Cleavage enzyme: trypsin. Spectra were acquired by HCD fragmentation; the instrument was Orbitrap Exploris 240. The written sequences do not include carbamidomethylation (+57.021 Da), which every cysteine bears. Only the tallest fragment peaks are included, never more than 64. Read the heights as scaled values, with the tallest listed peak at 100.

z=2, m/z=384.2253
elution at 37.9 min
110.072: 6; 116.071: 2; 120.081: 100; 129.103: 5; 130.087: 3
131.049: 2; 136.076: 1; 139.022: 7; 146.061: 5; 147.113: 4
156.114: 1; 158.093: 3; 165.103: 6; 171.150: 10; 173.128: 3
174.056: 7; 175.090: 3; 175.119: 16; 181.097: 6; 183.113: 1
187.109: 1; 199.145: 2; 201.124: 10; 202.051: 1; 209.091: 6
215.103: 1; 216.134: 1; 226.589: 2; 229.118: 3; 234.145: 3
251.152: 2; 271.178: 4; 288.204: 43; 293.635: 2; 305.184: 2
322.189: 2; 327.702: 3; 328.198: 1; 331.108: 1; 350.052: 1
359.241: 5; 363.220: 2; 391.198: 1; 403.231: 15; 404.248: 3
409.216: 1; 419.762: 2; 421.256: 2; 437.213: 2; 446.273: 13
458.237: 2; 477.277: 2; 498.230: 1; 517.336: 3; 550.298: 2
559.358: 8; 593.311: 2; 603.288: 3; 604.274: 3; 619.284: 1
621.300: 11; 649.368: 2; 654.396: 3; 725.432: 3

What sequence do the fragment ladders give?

From precursor m/z 384.2253 and charge 2+, the neutral mass comes to 766.436 Da.

y series, C-terminal end first, starting from the mass of water plus a proton (19.018):
y1 175.119: +156.101 = R
y2 288.204: +113.085 = L/I
y3 359.241: +71.037 = A
y4 446.273: +87.032 = S
y5 559.358: +113.085 = L/I
Remainder from the last y ion to MH+: 208.09 = possibly A + H

Result: {208.09}LSALR, incomplete where a mass is shown. Read L as L or I.

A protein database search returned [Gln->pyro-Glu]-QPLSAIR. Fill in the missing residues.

208.09: [Gln->pyro-Glu]-QP, 208.085 by calculation
Its calculated mass is 766.434 Da, and the precursor gives 766.436.

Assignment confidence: very strong, 99%
Fragment annotation: 158.093 [y(1)-NH3+], 175.119 [y(1)+], 181.097 [a(2)+], 209.091 [b(2)+], 271.178 [y(2)-NH3+], 288.204 [y(2)+], 359.241 [y(3)+], 391.198 [b(4)-H2O+], 446.273 [y(4)+], 559.358 [y(5)+]
Likely also present: VVDLAHLVASK/3 at m/z 384.57, with 147.113 [y(1)+], 199.145 [b(2)+], 234.145 [y(2)+], 305.184 [y(3)+], 404.248 [y(4)+], 517.336 [y(5)+], 654.396 [y(6)+], 725.432 [y(7)+]